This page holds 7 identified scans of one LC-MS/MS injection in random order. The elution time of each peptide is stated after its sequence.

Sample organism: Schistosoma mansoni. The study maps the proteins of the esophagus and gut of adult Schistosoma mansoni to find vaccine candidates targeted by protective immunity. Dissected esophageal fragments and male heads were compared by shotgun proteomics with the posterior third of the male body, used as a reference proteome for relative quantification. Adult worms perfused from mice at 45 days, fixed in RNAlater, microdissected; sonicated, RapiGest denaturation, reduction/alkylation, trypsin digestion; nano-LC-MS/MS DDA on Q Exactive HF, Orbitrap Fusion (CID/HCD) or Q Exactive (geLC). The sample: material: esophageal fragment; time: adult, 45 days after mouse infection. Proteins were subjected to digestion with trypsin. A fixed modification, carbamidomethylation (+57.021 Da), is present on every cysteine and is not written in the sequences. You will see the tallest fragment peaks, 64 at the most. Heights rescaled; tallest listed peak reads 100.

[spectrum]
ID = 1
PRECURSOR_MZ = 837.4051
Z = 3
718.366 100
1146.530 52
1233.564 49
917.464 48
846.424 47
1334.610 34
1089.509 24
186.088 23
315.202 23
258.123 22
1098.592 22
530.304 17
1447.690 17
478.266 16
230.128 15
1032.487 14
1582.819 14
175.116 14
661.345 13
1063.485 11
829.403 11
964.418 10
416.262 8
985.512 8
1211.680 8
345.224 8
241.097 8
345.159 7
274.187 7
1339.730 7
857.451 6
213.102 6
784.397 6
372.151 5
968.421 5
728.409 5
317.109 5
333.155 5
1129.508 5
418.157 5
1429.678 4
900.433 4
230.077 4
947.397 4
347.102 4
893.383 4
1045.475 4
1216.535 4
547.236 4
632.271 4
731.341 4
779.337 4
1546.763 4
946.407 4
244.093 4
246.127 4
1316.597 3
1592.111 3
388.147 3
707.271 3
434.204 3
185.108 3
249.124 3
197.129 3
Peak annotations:
y1 +R: 175.116
y2 +V: 274.187
y3 +A: 345.224
y4 +A: 416.262
y5 +N: 530.304
y6 +M: 661.345
y7 +G: 718.366
y8 +Q: 846.424
y9 +A: 917.464
y10 +D: 1032.487
y11 +G: 1089.509
y12 +G: 1146.530
y13 +S: 1233.564
y14 +T: 1334.610
y15 +L: 1447.690
y16 +V: 1546.763
b2 +GQ: 186.088
b3 +F: 333.155
b4 +T: 434.204
b8: 893.383
b9 +A: 964.418
b10 +V: 1063.485
y8-NH3: 829.403
y9-NH3: 900.433
y12-NH3: 1129.508
y13-NH3: 1216.535
y14-H2O: 1316.597
y15-H2O: 1429.678
b9-H2O: 946.407
b9-NH3: 947.397
b10-H2O: 1045.475
internal-GGD: 230.077
internal-GDA: 244.093
internal-FT: 249.124
internal-SGGD: 317.109
internal-CIA: 345.159
internal-GEC: 347.102
internal-GDAQ: 372.151
Putative peptide: GQFTGECIAVLTSGGDAQGMNAAVR (confidence 0.90)
Recorded at 59.2 min

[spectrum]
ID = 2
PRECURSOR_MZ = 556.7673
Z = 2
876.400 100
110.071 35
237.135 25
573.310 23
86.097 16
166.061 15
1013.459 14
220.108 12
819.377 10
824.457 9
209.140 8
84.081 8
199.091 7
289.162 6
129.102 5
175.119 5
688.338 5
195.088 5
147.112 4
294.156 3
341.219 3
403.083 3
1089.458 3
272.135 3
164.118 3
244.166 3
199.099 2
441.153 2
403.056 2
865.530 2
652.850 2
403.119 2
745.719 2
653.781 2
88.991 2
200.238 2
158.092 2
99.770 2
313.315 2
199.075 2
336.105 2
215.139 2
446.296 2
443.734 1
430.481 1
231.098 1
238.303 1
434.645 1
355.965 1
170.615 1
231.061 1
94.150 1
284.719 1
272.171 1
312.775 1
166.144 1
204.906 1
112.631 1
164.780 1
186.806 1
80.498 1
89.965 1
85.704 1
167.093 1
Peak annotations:
y1 +R: 175.119
y2 +N: 289.162
y5 +GNI: 573.310
y6 +N(+0.98): 688.338
y7 +M: 819.377
y8 +G: 876.400
y9 +H: 1013.459
b2 +VH: 237.135
b3 +G: 294.156
y1-NH3: 158.092
y2-NH3: 272.135
a2: 209.140
internal-HG-CO: 167.093
internal-HG: 195.088
internal-HGMN(+0.98): 441.153
L/I immonium: 86.097
H immonium: 110.071
Putative peptide: VHGMN(+0.98)GNINR (confidence 0.99)
Recorded at 21.0 min

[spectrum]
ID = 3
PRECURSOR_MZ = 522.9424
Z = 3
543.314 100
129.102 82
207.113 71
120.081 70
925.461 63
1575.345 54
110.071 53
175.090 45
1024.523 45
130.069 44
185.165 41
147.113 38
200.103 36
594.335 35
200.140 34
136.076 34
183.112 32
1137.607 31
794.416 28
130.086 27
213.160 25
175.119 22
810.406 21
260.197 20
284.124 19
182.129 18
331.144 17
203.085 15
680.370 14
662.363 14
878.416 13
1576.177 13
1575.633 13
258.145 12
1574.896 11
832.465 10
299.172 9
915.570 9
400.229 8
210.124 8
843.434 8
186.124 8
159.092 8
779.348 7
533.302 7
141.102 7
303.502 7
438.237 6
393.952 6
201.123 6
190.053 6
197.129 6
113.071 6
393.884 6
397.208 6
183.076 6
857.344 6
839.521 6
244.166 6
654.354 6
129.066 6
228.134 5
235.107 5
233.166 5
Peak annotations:
y1 +K: 147.113
y2 +I: 260.197
y5 +PGE: 543.314
y6 +H: 680.370
y7 +N: 794.416
y8 +M: 925.461
y10 +IV: 1137.607
b2 +MA: 203.085
b3 +Q: 331.144
y1-H2O: 129.102
y1-NH3: 130.086
y6-H2O: 662.363
a2: 175.090
internal-PGE: 284.124
internal-AQV: 299.172
internal-PGEI: 397.208
H immonium: 110.071
Putative peptide: MAQVIVMNHPGEIK (confidence 0.99)
Recorded at 39.7 min

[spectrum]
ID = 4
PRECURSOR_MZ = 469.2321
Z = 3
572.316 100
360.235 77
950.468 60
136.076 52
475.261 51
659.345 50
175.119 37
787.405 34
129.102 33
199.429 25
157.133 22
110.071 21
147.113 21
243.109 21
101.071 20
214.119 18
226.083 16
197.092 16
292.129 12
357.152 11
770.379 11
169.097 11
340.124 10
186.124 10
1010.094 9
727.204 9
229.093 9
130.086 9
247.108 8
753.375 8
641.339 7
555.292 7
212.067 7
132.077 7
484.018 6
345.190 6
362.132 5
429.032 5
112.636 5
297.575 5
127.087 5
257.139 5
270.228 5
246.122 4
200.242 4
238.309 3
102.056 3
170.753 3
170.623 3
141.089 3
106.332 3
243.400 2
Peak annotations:
y1 +R: 175.119
y3 +GK: 360.235
y4 +N(+0.98): 475.261
y5 +P: 572.316
y6 +S: 659.345
y7 +Q: 787.405
y8 +Y: 950.468
b2 +VN: 214.119
y5-NH3: 555.292
y6-H2O: 641.339
y7-NH3: 770.379
b2-NH3: 197.092
a2: 186.124
internal-NN: 229.093
internal-NQ: 243.109
internal-QY: 292.129
internal-NNQ: 357.152
Q immonium: 101.071
Y immonium: 136.076
Putative peptide: VNNQYQSPN(+0.98)GKR (confidence 0.98)
Recorded at 16.4 min

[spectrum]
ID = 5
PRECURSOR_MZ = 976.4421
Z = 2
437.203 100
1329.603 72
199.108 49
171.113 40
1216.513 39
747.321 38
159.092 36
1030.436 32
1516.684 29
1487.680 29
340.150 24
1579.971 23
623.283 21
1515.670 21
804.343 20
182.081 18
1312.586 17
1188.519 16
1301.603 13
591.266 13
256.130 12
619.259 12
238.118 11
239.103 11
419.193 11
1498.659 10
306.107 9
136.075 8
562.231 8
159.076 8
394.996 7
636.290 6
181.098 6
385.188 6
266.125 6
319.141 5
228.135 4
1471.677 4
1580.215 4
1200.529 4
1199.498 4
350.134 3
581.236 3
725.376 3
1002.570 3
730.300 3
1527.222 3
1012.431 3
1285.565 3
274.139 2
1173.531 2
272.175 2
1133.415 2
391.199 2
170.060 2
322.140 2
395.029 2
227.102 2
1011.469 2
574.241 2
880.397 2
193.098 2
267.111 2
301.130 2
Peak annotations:
y1 +Y: 182.081
y2 +G: 239.103
y3 +T: 340.150
y4 +P: 437.203
y5 +W: 623.283
b3 +GFN: 319.141
b5 +YH: 619.259
b6 +Q: 747.321
b7 +G: 804.343
b9 +PE: 1030.436
b10 +W: 1216.513
b11 +L: 1329.603
b12 +W: 1515.670
y3-H2O: 322.140
y4-H2O: 419.193
b3-H2O: 301.130
b6-NH3: 730.300
b9-H2O: 1012.431
b10-NH3: 1199.498
b11-NH3: 1312.586
b12-NH3: 1498.659
a5: 591.266
a10: 1188.519
a11: 1301.603
a12: 1487.680
internal-TG: 159.076
internal-PT-CO: 171.113
internal-PT-H2O: 181.098
internal-PT: 199.108
internal-PE: 227.102
internal-PTG-H2O: 238.118
internal-PTG: 256.130
internal-HQ: 266.125
internal-WPT: 385.188
Y immonium: 136.075
W immonium: 159.092
b12 13C: 1516.684
Putative peptide: GFNYHQGPEWLWPTGY (confidence 0.99)
Recorded at 72.5 min

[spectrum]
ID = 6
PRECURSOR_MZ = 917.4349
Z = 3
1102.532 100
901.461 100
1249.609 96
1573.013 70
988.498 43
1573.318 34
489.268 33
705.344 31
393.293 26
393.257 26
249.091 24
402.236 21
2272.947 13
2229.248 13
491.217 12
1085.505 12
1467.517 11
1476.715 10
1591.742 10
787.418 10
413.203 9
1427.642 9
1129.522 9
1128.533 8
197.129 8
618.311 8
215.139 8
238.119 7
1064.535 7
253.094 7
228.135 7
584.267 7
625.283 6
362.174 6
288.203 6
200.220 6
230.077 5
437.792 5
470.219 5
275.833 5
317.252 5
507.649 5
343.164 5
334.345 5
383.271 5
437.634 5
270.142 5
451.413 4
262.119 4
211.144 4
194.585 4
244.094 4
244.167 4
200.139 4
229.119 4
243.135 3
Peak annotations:
y4: 402.236
y5 +S: 489.268
y6 +E: 618.311
y7 +S: 705.344
y9 +PV: 901.461
y10 +S: 988.498
y11 +N: 1102.532
y12 +F: 1249.609
y14 +NL: 1476.715
y15 +D: 1591.742
b2 +M(+15.99)T: 249.091
b3 +L: 362.174
b4 +E: 491.217
y11-NH3: 1085.505
internal-PV: 197.129
internal-NL-CO: 200.139
internal-TL: 215.139
internal-NL: 228.135
internal-DN: 230.077
internal-LE: 243.135
internal-FN: 262.119
internal-DNL: 343.164
internal-PTVD: 413.203
Putative peptide: M(+15.99)TLEQSVGPTVDNLFNSPVSESGPTK (confidence 0.90)
Recorded at 64.0 min

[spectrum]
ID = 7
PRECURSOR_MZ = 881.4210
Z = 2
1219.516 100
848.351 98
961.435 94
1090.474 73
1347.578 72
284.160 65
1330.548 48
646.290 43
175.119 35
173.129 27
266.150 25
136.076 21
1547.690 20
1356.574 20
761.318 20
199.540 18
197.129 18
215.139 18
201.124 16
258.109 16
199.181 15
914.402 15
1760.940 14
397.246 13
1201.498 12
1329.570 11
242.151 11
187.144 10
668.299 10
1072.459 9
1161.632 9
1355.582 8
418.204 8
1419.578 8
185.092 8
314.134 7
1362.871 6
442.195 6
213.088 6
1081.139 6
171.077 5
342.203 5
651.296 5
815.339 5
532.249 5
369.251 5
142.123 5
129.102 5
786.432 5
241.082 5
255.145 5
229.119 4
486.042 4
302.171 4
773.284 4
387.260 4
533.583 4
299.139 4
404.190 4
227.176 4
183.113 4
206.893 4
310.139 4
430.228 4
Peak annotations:
y1 +R: 175.119
y3 +NE: 418.204
y4 +N: 532.249
y5 +N: 646.290
y6 +N(+0.98): 761.318
y7 +S: 848.351
y8 +L: 961.435
y9 +E: 1090.474
y10 +E: 1219.516
y11 +Q: 1347.578
y13 +SI: 1547.690
b2 +IT: 215.139
b3 +S: 302.171
y9-H2O: 1072.459
y10-H2O: 1201.498
y11-H2O: 1329.570
y11-NH3: 1330.548
b2-H2O: 197.129
b3-H2O: 284.160
b4-H2O: 397.246
a2: 187.144
internal-SI-CO: 173.129
internal-SI-H2O: 183.113
internal-SI: 201.124
internal-IQ: 242.151
internal-QE: 258.109
internal-TSIQ: 430.228
Putative peptide: ITSIQEELSN(+0.98)NNNER (confidence 0.98)
Recorded at 41.6 min